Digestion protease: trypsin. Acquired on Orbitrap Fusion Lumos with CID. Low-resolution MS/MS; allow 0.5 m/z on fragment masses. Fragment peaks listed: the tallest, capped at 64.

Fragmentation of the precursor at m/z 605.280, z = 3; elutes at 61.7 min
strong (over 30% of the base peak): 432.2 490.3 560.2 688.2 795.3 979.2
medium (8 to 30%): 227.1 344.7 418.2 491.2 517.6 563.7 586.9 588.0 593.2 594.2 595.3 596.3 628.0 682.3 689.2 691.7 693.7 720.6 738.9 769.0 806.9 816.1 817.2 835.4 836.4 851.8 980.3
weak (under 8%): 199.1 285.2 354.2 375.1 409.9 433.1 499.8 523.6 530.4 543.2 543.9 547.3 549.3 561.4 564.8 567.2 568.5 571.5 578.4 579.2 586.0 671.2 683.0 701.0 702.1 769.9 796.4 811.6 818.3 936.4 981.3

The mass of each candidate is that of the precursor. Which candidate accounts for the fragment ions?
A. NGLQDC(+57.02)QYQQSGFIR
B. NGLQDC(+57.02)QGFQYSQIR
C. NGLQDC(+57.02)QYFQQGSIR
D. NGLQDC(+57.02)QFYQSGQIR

Option C, NGLQDC(+57.02)QYFQQGSIR. b and y ions matched to peaks: 11 for A, 6 for B, 13 for C and 9 for D.

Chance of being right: 99%
Interpreted peaks:
m/z 375.1: y3 +SIR
m/z 432.2: y4 +G
m/z 560.2: y5 +Q
m/z 835.4: y7 +FQ
m/z 418.2: y7²⁺
m/z 499.8: y8²⁺ +Y
m/z 285.2: b3 +NGL
m/z 816.1: b7
m/z 979.2: b8 +Y
m/z 490.3: b8²⁺
m/z 628.0: b10²⁺ +FQ
m/z 691.7: b11²⁺ +Q
m/z 720.6: b12²⁺ +G
m/z 543.2: y5-NH3
m/z 344.7: y6²⁺ or b6²⁺
m/z 563.7: y9²⁺ or b9²⁺
m/z 688.2: y6 or b6
m/z 433.1: y4 13C
m/z 817.2: b7 13C
m/z 980.3: b8 13C